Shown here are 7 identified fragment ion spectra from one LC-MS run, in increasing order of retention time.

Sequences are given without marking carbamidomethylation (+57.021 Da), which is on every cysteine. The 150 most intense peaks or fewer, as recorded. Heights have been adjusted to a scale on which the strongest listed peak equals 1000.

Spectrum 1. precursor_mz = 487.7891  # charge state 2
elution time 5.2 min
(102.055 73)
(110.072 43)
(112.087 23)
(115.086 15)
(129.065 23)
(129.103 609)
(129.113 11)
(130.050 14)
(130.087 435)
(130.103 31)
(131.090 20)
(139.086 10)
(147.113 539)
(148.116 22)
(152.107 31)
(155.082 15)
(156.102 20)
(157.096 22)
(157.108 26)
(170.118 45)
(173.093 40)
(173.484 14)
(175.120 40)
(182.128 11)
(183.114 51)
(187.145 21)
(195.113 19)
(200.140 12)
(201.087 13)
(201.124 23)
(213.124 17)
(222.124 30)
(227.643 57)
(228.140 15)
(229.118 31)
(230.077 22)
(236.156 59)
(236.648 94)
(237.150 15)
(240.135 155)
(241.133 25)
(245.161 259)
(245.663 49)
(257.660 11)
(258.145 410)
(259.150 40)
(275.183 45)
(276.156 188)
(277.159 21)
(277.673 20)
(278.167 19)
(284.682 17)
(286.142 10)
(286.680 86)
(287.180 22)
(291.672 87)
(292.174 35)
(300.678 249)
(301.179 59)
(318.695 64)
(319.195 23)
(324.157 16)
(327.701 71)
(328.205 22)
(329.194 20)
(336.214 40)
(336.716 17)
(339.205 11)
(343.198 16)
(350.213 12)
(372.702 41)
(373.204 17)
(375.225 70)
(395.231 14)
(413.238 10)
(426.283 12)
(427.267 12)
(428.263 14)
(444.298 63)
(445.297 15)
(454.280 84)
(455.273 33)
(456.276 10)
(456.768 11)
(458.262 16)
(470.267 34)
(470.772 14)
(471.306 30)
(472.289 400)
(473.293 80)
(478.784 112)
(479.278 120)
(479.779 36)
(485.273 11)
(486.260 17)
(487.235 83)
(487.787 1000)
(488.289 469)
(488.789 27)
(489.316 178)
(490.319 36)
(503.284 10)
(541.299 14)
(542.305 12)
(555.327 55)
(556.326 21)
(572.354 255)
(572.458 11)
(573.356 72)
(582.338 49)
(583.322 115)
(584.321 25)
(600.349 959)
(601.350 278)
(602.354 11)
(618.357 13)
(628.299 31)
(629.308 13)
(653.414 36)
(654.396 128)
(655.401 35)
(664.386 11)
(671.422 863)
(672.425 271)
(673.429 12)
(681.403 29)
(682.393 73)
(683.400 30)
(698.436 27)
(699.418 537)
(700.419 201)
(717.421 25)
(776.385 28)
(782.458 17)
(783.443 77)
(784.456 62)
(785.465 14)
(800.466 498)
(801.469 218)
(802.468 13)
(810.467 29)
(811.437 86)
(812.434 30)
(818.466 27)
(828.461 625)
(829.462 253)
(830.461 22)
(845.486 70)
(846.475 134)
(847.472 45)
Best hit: RTK(hib)QVEK - good
Monoisotopic mass: 973.5556 Da; Share of listed intensity explained: 77%; Order taken from the database: none
Assignments: 147.113 = y1 | 276.156 = y2 | 375.225 = y3 | 503.284 = y4 | 717.421 = y5 | 818.466 = y6 | 472.289 = b3 | 600.349 = b4 | 300.678 = b4++ | 699.418 = b5 | 350.213 = b5++ | 828.461 = b6 | 129.103 = y1-H2O | 130.087 = y1-NH3 | 258.145 = y2-H2O | 485.273 = y4-H2O | 241.133 = b2-NH3 | 454.280 = b3-H2O | 582.338 = b4-H2O | 583.322 = b4-NH3 | 291.672 = b4-H2O++ | 681.403 = b5-H2O | 682.393 = b5-NH3 | 811.437 = b6-NH3 | 129.113 = a1 | 444.298 = a3 | 572.354 = a4 | 671.422 = a5 | 800.466 = a6 | 478.784 = parent-H2O++ | 479.278 = parent-NH3++ | 487.787 = parent++ | 201.124 = internal VE-CO | 229.118 = internal VE | 343.198 = internal K(hib)Q | 102.055 = imm(E) | 112.087 = imm(R-NH3) | 131.090 = y1-NH3 isotope | 148.116 = y1 isotope | 259.150 = y2-H2O isotope | 277.159 = y2 isotope | 292.174 = b4-H2O++ isotope | 301.179 = b4++ isotope | 473.293 = b3 isotope | 479.779 = parent-NH3++ isotope | 488.289 = parent++ isotope | 488.789 = parent++ 2nd isotope | 573.356 = a4 isotope | 584.321 = b4-NH3 isotope | 601.350 = b4 isotope | 602.354 = b4 2nd isotope | 672.425 = a5 isotope | 673.429 = a5 2nd isotope | 683.400 = b5-NH3 isotope | 700.419 = b5 isotope | 801.469 = a6 isotope | 802.468 = a6 2nd isotope | 812.434 = b6-NH3 isotope | 829.462 = b6 isotope | 830.461 = b6 2nd isotope

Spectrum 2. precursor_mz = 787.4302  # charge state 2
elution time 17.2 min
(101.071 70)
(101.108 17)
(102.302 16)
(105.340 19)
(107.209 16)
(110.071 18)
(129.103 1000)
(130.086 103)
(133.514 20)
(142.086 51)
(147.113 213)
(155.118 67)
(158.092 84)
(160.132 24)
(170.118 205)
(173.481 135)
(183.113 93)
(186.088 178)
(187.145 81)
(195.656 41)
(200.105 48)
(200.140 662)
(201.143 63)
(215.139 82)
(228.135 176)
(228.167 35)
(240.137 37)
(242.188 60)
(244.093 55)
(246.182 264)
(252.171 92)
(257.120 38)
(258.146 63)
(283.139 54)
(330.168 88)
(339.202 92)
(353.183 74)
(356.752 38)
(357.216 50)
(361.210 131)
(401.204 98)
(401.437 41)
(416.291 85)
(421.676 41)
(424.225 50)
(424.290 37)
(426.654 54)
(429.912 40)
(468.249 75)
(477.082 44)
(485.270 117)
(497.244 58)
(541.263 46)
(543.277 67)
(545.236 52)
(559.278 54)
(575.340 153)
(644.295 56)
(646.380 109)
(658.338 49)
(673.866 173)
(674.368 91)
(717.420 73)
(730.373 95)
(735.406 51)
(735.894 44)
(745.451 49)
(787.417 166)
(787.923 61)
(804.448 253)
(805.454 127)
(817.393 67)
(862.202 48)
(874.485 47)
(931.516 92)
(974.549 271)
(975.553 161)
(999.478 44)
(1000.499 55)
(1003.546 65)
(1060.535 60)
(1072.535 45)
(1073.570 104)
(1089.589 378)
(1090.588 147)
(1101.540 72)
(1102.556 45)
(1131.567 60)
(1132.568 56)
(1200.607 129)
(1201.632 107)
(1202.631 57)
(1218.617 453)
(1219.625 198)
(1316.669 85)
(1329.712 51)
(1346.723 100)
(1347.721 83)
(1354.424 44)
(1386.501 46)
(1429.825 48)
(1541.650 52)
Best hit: NLKEDGISAAK(hib)DVK - good
Monoisotopic mass: 1572.8359 Da; Share of listed intensity explained: 60%; Order taken from the database: N1-L2, G6-I7
Assignments: 147.113 = y1 | 246.182 = y2 | 361.210 = y3 | 575.340 = y4 | 646.380 = y5 | 717.420 = y6 | 804.448 = y7 | 974.549 = y9 | 1089.589 = y10 | 1218.617 = y11 | 1346.723 = y12 | 673.866 = y12++ | 228.135 = b2 | 485.270 = b4 | 129.103 = y1-H2O | 130.086 = y1-NH3 | 1200.607 = y11-H2O | 1329.712 = y12-NH3 | 339.202 = b3-NH3 | 468.249 = b4-NH3 | 200.140 = a2 | 240.137 = internal KE-H2O | 242.188 = internal LK | 258.146 = internal KE | 330.168 = internal K(hib)D | 357.216 = internal AAK(hib) | 401.204 = internal AK(hib)D | 101.108 = imm(K) | 201.143 = a2 isotope | 674.368 = y12++ isotope | 805.454 = y7 isotope | 975.553 = y9 isotope | 1090.588 = y10 isotope | 1219.625 = y11 isotope | 1347.721 = y12 isotope

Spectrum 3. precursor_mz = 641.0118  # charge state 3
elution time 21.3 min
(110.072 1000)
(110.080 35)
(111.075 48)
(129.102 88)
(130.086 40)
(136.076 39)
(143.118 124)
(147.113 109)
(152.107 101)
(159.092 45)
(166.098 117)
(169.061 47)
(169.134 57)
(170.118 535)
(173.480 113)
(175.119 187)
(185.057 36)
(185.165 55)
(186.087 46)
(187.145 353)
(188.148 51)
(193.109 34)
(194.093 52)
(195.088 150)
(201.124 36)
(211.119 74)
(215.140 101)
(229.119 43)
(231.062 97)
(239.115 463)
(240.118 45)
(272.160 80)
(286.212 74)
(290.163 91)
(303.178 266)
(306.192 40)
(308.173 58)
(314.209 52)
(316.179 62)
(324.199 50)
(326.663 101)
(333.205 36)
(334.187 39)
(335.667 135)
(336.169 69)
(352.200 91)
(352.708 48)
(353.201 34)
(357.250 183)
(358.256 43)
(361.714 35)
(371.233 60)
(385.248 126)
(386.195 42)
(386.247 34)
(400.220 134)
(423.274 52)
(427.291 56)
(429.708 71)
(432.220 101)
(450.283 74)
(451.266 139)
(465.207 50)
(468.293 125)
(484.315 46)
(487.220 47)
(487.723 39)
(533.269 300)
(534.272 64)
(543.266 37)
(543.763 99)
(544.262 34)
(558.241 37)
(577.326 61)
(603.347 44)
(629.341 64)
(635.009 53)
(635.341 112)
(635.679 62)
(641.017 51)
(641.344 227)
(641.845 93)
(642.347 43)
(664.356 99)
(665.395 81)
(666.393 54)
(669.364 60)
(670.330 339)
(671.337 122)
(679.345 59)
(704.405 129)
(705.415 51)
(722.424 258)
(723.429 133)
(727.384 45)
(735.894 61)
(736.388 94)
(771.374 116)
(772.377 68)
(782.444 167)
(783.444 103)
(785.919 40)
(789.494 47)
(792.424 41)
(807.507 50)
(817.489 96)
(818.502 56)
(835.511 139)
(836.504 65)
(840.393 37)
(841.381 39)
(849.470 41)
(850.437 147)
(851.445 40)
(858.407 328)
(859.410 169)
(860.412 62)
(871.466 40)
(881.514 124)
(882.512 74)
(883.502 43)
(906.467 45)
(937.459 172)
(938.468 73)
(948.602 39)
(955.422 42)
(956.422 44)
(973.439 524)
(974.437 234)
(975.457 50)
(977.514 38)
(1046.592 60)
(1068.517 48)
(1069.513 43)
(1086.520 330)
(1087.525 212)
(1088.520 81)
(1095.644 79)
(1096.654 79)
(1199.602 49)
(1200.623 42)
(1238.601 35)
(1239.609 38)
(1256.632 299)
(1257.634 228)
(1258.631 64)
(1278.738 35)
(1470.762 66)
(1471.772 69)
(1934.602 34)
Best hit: HTLVK(hib)GIIDSTHTEQR - good
Monoisotopic mass: 1920.0065 Da; Share of listed intensity explained: 65%; Order taken from the database: H1-T2
Assignments: 175.119 = y1 | 303.178 = y2 | 432.220 = y3 | 533.269 = y4 | 670.330 = y5 | 335.667 = y5++ | 771.374 = y6 | 386.195 = y6++ | 858.407 = y7 | 429.708 = y7++ | 973.439 = y8 | 487.220 = y8++ | 1086.520 = y9 | 543.763 = y9++ | 1199.602 = y10 | 1256.632 = y11 | 1470.762 = y12 | 735.894 = y12++ | 239.115 = b2 | 352.200 = b3 | 451.266 = b4 | 665.395 = b5 | 333.205 = b5++ | 722.424 = b6 | 361.714 = b6++ | 835.511 = b7 | 948.602 = b8 | 326.663 = y5-H2O++ | 840.393 = y7-H2O | 841.381 = y7-NH3 | 955.422 = y8-H2O | 956.422 = y8-NH3 | 1068.517 = y9-H2O | 1238.601 = y11-H2O | 1239.609 = y11-NH3 | 334.187 = b3-H2O | 704.405 = b6-H2O | 352.708 = b6-H2O++ | 817.489 = b7-H2O | 1046.592 = b9-NH3 | 1471.772 = b13-H2O | 736.388 = b13-H2O++ | 211.119 = a2 | 324.199 = a3 | 423.274 = a4 | 807.507 = a7 | 635.009 = parent-H2O+++ | 635.341 = parent-NH3+++ | 187.145 = internal TL-CO | 201.124 = internal ID-CO | 215.140 = internal TL | 229.119 = internal ID | 272.160 = internal K(hib)G | 286.212 = internal VK(hib)-CO | 314.209 = internal VK(hib) | 371.233 = internal VK(hib)G | 385.248 = internal K(hib)GI | 427.291 = internal LVK(hib) | 484.315 = internal LVK(hib)G | 110.072 = imm(H) | 111.075 = imm(H) isotope | 188.148 = internal TL-CO isotope | 240.118 = b2 isotope | 336.169 = y5++ isotope | 353.201 = b3 isotope | 386.247 = internal K(hib)GI isotope | 487.723 = y8++ isotope | 534.272 = y4 isotope | 544.262 = y9++ isotope | 635.679 = parent-NH3+++ isotope | 666.393 = b5 isotope | 671.337 = y5 isotope | 705.415 = b6-H2O isotope | 723.429 = b6 isotope | 772.377 = y6 isotope | 859.410 = y7 isotope | 860.412 = y7 2nd isotope | 974.437 = y8 isotope | 1069.513 = y9-H2O isotope | 1087.525 = y9 isotope | 1088.520 = y9 2nd isotope | 1257.634 = y11 isotope | 1258.631 = y11 2nd isotope

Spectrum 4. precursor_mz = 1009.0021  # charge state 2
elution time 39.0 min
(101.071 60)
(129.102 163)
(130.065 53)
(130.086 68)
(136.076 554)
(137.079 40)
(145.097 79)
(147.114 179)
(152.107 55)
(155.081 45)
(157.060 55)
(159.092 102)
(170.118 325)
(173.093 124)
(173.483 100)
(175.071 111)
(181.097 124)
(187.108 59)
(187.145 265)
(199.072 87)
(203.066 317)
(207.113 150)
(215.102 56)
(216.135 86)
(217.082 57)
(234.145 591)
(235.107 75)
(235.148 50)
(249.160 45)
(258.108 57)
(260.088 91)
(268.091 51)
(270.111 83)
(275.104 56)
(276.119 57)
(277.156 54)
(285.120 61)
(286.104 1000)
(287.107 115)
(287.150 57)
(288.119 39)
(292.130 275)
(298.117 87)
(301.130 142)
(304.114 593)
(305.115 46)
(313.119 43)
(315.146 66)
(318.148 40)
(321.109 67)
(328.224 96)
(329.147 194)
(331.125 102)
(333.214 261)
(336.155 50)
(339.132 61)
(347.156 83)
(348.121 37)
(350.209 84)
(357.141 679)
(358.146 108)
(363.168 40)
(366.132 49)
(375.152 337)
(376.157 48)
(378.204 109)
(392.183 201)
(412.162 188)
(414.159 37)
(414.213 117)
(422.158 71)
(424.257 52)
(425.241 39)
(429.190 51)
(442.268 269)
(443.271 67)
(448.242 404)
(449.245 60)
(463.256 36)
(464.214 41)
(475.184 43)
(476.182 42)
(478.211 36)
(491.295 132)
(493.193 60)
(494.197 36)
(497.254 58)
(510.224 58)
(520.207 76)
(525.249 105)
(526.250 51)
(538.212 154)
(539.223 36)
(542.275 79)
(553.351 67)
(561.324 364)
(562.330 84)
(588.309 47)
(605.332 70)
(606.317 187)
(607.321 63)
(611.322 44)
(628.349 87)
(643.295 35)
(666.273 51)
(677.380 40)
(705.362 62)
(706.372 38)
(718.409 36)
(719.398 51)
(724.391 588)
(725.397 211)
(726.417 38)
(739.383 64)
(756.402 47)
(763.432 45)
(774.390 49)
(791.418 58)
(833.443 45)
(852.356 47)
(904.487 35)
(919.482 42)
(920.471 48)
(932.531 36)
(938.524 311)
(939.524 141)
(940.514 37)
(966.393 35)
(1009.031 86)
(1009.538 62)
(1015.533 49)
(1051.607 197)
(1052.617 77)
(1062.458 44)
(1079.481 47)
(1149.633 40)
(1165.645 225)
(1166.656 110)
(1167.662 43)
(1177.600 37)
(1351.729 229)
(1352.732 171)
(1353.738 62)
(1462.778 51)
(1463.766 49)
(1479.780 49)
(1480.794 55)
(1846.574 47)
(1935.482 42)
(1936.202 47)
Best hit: SDTAYQWNLK(hib)YLDVSK - good
Monoisotopic mass: 2015.9840 Da; Share of listed intensity explained: 74%; Order taken from the database: S1-D2
Assignments: 147.114 = y1 | 234.145 = y2 | 333.214 = y3 | 448.242 = y4 | 561.324 = y5 | 724.391 = y6 | 938.524 = y7 | 1051.607 = y8 | 1165.645 = y9 | 1351.729 = y10 | 1479.780 = y11 | 203.066 = b2 | 304.114 = b3 | 375.152 = b4 | 538.212 = b5 | 666.273 = b6 | 852.356 = b7 | 966.393 = b8 | 1079.481 = b9 | 129.102 = y1-H2O | 130.086 = y1-NH3 | 216.135 = y2-H2O | 286.104 = b3-H2O | 357.141 = b4-H2O | 520.207 = b5-H2O | 1062.458 = b9-NH3 | 175.071 = a2 | 276.119 = a3 | 347.156 = a4 | 510.224 = a5 | 145.097 = internal TA-CO | 155.081 = internal TA-H2O | 173.093 = internal TA | 187.108 = internal VS | 199.072 = internal DT-H2O | 207.113 = internal AY-CO | 215.102 = internal DV | 217.082 = internal DT | 235.107 = internal AY | 249.160 = internal YL-CO | 270.111 = internal DTA-H2O | 277.156 = internal YL | 287.150 = internal QW-CO | 288.119 = internal DTA | 292.130 = internal YQ | 301.130 = internal WN | 315.146 = internal QW | 318.148 = internal TAY-H2O | 328.224 = internal LK(hib) | 336.155 = internal TAY | 350.209 = internal K(hib)Y-CO | 363.168 = internal AYQ | 378.204 = internal K(hib)Y | 392.183 = internal YLD | 414.213 = internal WNL | 429.190 = internal QWN | 442.268 = internal NLK(hib) | 464.214 = internal TAYQ | 478.211 = internal YQW | 542.275 = internal QWNL | 605.332 = internal NLK(hib)Y | 606.317 = internal K(hib)YLD | 628.349 = internal WNLK(hib) | 101.071 = imm(Q) | 136.076 = imm(Y) | 159.092 = imm(W) | 137.079 = imm(Y) isotope | 235.148 = y2 isotope | 287.107 = b3-H2O isotope | 305.115 = b3 isotope | 358.146 = b4-H2O isotope | 376.157 = b4 isotope | 443.271 = internal NLK(hib) isotope | 449.245 = y4 isotope | 562.330 = y5 isotope | 607.321 = internal K(hib)YLD isotope | 725.397 = y6 isotope | 939.524 = y7 isotope | 1052.617 = y8 isotope | 1166.656 = y9 isotope | 1167.662 = y9 2nd isotope | 1352.732 = y10 isotope | 1353.738 = y10 2nd isotope | 1480.794 = y11 isotope

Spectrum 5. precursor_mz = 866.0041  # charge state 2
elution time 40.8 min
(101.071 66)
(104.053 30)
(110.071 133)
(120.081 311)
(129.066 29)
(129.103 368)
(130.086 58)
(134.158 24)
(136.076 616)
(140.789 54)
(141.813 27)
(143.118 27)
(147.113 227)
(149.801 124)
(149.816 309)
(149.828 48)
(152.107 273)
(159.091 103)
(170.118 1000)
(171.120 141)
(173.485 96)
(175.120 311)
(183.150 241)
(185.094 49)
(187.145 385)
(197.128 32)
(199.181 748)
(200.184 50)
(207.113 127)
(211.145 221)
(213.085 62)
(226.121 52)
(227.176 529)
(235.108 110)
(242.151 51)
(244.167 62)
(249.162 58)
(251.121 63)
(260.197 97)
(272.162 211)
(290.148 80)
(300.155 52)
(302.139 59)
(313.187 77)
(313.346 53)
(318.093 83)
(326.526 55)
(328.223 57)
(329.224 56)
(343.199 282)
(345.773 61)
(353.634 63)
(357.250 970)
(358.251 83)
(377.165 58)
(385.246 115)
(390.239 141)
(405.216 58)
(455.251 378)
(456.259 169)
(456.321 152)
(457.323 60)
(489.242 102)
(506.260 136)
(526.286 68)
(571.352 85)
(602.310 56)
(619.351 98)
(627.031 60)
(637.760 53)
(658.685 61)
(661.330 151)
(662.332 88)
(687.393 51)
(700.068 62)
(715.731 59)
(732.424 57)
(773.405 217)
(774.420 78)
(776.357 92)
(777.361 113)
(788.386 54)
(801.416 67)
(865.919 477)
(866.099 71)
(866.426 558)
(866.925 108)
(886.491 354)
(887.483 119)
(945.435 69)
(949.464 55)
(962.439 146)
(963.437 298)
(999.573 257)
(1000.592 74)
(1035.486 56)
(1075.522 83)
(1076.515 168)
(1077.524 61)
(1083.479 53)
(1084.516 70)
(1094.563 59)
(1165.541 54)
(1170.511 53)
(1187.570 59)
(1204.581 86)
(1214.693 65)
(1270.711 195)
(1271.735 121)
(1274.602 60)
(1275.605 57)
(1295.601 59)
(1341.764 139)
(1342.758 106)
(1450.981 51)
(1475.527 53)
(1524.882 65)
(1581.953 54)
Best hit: LIYAGK(hib)ILSDDVPIK - good
Monoisotopic mass: 1729.9866 Da; Share of listed intensity explained: 35%; Order taken from the database: A4-K6, S9-D10
Assignments: 147.113 = y1 | 260.197 = y2 | 357.250 = y3 | 456.321 = y4 | 571.352 = y5 | 773.405 = y7 | 886.491 = y8 | 999.573 = y9 | 1341.764 = y12 | 227.176 = b2 | 390.239 = b3 | 732.424 = b6 | 129.103 = y1-H2O | 130.086 = y1-NH3 | 199.181 = a2 | 318.093 = internal SDD | 343.199 = internal AGK(hib) | 385.246 = internal GK(hib)I | 405.216 = internal IYAG | 506.260 = internal YAGK(hib) | 136.076 = imm(Y) | 200.184 = a2 isotope | 358.251 = y3 isotope | 457.323 = y4 isotope | 1342.758 = y12 isotope

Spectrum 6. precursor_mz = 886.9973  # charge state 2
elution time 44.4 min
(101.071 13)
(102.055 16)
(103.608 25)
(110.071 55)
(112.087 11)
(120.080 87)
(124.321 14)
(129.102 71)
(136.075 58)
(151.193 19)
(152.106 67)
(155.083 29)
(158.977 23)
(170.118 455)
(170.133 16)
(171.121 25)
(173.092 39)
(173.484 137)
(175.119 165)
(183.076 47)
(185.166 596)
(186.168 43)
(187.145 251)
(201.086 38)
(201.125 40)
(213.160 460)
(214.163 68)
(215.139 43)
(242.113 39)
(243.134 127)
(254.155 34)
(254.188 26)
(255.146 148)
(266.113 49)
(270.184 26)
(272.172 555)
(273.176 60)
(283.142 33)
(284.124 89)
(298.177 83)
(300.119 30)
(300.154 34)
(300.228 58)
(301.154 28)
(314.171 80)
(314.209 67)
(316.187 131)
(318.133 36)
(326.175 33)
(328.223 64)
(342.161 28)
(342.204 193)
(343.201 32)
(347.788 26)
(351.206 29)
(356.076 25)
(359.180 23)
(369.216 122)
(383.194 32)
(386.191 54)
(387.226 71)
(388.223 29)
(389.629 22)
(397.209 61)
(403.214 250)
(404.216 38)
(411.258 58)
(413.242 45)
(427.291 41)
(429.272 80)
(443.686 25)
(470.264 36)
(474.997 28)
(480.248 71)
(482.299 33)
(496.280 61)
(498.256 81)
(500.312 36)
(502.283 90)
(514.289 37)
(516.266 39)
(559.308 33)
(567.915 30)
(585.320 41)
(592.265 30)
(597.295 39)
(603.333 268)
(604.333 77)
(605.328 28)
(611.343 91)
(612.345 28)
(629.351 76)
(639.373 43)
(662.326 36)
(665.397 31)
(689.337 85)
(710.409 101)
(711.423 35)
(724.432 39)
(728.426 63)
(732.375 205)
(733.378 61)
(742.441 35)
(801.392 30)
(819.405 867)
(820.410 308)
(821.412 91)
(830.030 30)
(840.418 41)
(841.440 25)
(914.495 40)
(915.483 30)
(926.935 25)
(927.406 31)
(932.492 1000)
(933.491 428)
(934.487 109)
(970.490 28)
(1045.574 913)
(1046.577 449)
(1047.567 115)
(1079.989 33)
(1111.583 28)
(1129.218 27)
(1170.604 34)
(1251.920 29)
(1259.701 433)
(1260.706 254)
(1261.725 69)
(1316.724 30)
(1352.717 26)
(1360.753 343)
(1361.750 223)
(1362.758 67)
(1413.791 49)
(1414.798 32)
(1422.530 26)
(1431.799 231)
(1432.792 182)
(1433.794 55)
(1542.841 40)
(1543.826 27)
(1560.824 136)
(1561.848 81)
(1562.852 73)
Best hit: VLEATK(hib)LLSETVMPR - good
Monoisotopic mass: 1771.9754 Da; Share of listed intensity explained: 74%; Order taken from the database: V1-L2
Assignments: 175.119 = y1 | 272.172 = y2 | 403.214 = y3 | 502.283 = y4 | 603.333 = y5 | 732.375 = y6 | 819.405 = y7 | 932.492 = y8 | 1045.574 = y9 | 1259.701 = y10 | 1360.753 = y11 | 1431.799 = y12 | 1560.824 = y13 | 213.160 = b2 | 342.204 = b3 | 413.242 = b4 | 514.289 = b5 | 728.426 = b6 | 255.146 = y2-NH3 | 386.191 = y3-NH3 | 585.320 = y5-H2O | 801.392 = y7-H2O | 1413.791 = y12-H2O | 1542.841 = y13-H2O | 496.280 = b5-H2O | 710.409 = b6-H2O | 185.166 = a2 | 314.209 = a3 | 155.083 = internal AT-H2O | 173.092 = internal AT | 183.076 = internal EA-H2O | 201.086 = internal EA | 201.125 = internal LS | 215.139 = internal LE-CO | 243.134 = internal LE | 298.177 = internal TK(hib)-H2O | 300.119 = internal SET-H2O | 300.228 = internal K(hib)L-CO | 314.171 = internal LEA | 316.187 = internal TK(hib) | 318.133 = internal SET | 328.223 = internal K(hib)L | 369.216 = internal ATK(hib)-H2O | 387.226 = internal ATK(hib) | 429.272 = internal TK(hib)L | 500.312 = internal ATK(hib)L | 516.266 = internal EATK(hib) | 102.055 = imm(E) | 112.087 = imm(R-NH3) | 186.168 = a2 isotope | 214.163 = b2 isotope | 273.176 = y2 isotope | 404.216 = y3 isotope | 604.333 = y5 isotope | 733.378 = y6 isotope | 820.410 = y7 isotope | 821.412 = y7 2nd isotope | 933.491 = y8 isotope | 934.487 = y8 2nd isotope | 1046.577 = y9 isotope | 1260.706 = y10 isotope | 1361.750 = y11 isotope | 1362.758 = y11 2nd isotope | 1414.798 = y12-H2O isotope | 1432.792 = y12 isotope | 1433.794 = y12 2nd isotope

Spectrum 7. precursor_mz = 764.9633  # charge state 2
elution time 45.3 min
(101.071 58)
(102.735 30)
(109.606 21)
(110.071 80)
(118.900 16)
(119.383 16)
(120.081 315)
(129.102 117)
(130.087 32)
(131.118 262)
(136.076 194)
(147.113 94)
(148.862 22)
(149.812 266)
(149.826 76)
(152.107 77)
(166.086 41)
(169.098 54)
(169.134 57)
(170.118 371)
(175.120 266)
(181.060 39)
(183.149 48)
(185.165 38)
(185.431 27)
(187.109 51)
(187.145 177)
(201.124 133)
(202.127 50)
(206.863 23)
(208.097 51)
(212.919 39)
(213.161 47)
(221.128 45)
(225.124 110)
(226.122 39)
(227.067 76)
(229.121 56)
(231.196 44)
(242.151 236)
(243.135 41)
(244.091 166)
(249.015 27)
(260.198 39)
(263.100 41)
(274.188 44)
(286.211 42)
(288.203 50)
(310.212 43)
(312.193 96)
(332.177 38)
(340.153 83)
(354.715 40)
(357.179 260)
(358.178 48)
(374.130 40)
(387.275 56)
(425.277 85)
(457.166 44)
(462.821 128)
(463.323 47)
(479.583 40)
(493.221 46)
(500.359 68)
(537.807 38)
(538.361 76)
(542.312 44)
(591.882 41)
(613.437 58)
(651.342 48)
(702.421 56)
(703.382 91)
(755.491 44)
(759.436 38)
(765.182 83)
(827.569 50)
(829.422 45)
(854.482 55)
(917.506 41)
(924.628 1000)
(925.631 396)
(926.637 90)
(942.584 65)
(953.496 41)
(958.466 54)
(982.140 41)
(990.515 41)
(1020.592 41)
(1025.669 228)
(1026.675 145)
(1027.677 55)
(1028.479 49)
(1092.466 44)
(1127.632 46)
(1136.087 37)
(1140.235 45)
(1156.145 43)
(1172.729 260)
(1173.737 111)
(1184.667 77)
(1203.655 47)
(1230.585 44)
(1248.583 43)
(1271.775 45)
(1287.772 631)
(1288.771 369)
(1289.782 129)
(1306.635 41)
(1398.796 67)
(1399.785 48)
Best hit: IQDFTPK(hib)LLLVR - good
Monoisotopic mass: 1527.9025 Da; Share of listed intensity explained: 55%; Order taken from the database: I1-Q2
Assignments: 175.120 = y1 | 274.188 = y2 | 387.275 = y3 | 500.359 = y4 | 613.437 = y5 | 827.569 = y6 | 924.628 = y7 | 462.821 = y7++ | 1025.669 = y8 | 1172.729 = y9 | 1287.772 = y10 | 242.151 = b2 | 357.179 = b3 | 1398.796 = y11-NH3 | 225.124 = b2-NH3 | 340.153 = b3-NH3 | 185.165 = internal LV-CO | 213.161 = internal LV | 244.091 = internal QD | 312.193 = internal PK(hib) | 425.277 = internal PK(hib)L | 538.361 = internal PK(hib)LL | 101.071 = imm(Q) | 120.081 = imm(F) | 463.323 = y7++ isotope | 925.631 = y7 isotope | 926.637 = y7 2nd isotope | 1026.675 = y8 isotope | 1027.677 = y8 2nd isotope | 1173.737 = y9 isotope | 1288.771 = y10 isotope | 1289.782 = y10 2nd isotope

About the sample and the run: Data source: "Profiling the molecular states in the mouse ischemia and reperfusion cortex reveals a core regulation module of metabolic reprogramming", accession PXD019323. Sample: Mus musculus. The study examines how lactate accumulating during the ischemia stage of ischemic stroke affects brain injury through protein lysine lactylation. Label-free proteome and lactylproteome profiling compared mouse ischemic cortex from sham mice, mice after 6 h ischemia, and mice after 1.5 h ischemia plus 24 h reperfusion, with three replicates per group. Enzyme: trypsin. MS/MS on Q Exactive Plus, fragmentation by HCD.